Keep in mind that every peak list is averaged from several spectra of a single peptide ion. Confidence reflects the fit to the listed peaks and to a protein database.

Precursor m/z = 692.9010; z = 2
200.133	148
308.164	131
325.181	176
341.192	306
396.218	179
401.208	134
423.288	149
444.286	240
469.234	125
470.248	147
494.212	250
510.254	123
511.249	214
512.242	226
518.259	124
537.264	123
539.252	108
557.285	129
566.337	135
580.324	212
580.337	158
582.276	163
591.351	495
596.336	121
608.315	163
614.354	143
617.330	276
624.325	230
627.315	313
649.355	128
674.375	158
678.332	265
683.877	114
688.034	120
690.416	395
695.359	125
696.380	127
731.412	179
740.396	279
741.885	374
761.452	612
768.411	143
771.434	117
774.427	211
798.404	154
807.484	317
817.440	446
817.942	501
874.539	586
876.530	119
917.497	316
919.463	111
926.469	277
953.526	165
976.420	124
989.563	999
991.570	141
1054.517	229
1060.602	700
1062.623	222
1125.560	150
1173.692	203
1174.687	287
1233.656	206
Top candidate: PNLADLAVFGVLR
Estimated probability: 0.99
Modifications: none | Calculated monoisotopic mass: 1383.7874 Da | Intensity explained: 41% | Order taken from the database: P1-N2, G10-R13
Fragment matches:
325.18	b3
396.22	b4
444.29	y4
494.21	b5-NH3
511.25	b5
591.35	y5
596.34	a6
624.33	b6
678.33	b7-NH3
683.88	p-H2O²⁺
690.42	y6
695.36	b7
761.45	y7
874.54	y8
989.56	y9
1060.60	y10
1173.69	y11
1174.69	y11+i

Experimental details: The material is from Zea mays. How were the ions fragmented? By CID.